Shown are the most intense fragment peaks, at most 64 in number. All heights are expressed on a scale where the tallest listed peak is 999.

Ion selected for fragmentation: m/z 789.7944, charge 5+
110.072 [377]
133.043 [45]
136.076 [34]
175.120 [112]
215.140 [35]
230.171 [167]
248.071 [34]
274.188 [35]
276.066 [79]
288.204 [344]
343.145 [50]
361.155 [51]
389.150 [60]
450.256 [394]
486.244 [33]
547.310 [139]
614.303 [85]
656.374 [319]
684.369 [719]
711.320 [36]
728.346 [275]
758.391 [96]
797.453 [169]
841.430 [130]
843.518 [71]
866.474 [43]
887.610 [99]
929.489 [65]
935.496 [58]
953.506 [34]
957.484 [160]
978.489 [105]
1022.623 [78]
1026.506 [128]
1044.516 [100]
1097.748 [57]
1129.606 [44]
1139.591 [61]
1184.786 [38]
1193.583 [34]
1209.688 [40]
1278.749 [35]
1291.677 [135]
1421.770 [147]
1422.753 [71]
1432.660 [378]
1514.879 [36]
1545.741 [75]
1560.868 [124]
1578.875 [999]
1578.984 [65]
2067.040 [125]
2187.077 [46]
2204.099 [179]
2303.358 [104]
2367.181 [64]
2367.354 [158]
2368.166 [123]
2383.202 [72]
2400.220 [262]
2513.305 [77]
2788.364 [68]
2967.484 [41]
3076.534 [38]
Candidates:
* (+229.16)-GYPHLC(+57.02)SIC(+57.02)DLPVHSNK(+229.16)EWSQHINGASHSR, high, 99%
Modified residues: a TMT 6/10/11-plex tag on the N-terminus, carbamidomethylation on C6, carbamidomethylation on C9 and a TMT 6/10/11-plex tag on K17
Mass error: -0.2 ppm
Explained intensity: 63%
Bonds covered: 18 of 29
Species: Homo sapiens
Peak annotations: y1+ at 175.120, y4+ at 486.244, y6+ at 614.303, y7+ at 728.346, y8+ at 841.430, y9+ at 978.489, y11+ at 1193.583, y16+ at 2067.040, y17+ at 2204.099, y19+ at 2400.220, y20+ at 2513.305, y22+ at 2788.364, b2+ at 450.256, b3+ at 547.310, b4+ at 684.369, b5+ at 797.453, b6+ at 957.484, b7+ at 1044.516, b10+ at 1432.660, b11+ at 1545.741, b21+ at 2967.484, y7-NH3+ at 711.320, y17-NH3+ at 2187.077, y19-NH3+ at 2383.202, b7-H2O+ at 1026.506, b8-H2O+ at 1139.591, a4+ at 656.374, a6+ at 929.489, internal-C(+57.02)S at 248.071, internal-C(+57.02)D at 276.066, internal-LC(+57.02)S-H2O at 343.145, internal-LC(+57.02)S at 361.155, internal-IC(+57.02)D at 389.150, imm(H) at 110.072, imm(C(cam)) at 133.043, imm(Y) at 136.076, cleaved tag at 230.171

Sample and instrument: The origin of the sample is Homo sapiens. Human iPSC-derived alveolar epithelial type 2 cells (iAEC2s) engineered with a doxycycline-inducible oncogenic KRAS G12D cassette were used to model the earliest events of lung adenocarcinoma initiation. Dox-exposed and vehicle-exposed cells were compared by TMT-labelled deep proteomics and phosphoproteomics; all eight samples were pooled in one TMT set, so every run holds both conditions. Recorded for this sample: strain: iPSC line with NKX2-1 GFP and SFTPC tdTomato reporters; material: iPSC-derived alveolar epithelial type 2 cells; genotype: doxycycline-inducible KRAS G12D in AAVS1; extract: whole proteome; tmt mix: doxycycline vs vehicle. Protein cleavage by trypsin. Instrument of acquisition: Q Exactive HF-X. The software merged each recognised isotope cluster into one peak at charge 1.